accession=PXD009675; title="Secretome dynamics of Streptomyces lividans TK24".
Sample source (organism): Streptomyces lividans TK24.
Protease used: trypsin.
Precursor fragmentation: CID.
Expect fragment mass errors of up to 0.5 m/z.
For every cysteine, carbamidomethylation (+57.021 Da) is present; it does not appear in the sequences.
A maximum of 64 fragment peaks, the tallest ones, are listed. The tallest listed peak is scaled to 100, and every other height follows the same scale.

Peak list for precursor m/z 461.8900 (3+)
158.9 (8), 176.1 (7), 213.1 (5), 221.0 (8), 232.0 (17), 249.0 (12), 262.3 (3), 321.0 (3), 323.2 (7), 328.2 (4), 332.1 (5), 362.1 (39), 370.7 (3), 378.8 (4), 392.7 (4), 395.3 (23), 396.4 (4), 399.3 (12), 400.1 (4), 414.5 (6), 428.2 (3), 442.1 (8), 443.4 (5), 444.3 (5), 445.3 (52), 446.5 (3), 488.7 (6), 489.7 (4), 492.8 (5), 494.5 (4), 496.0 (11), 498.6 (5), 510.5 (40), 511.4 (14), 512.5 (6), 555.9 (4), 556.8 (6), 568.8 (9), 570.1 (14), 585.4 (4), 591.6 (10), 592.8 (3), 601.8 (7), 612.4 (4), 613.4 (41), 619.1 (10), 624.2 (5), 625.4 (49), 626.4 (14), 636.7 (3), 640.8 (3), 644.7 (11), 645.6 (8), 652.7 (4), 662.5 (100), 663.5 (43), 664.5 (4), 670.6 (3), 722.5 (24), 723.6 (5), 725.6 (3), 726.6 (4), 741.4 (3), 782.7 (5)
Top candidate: FTKVDAPDDYGR [0.99]
Mods: none
Source protein: Secreted protein (SLIV_35580, A0ABN4E4M7)
Species: Streptomyces lividans
Observed mass: 1382.648 Da
Order not shown by the fragments: K3-D5, Y10-R12
Ion assignments:
y3: 395.3
y4: 510.5
y5: 625.4
y6: 722.5
y6(2+): 362.1
y11(2+): 619.1
b2: 249.0
b5: 591.6
b6: 662.5
y3 13C: 396.4
y4 13C: 511.4
b5 13C: 592.8
y5 13C: 626.4
b6 13C: 663.5
y6 13C: 723.6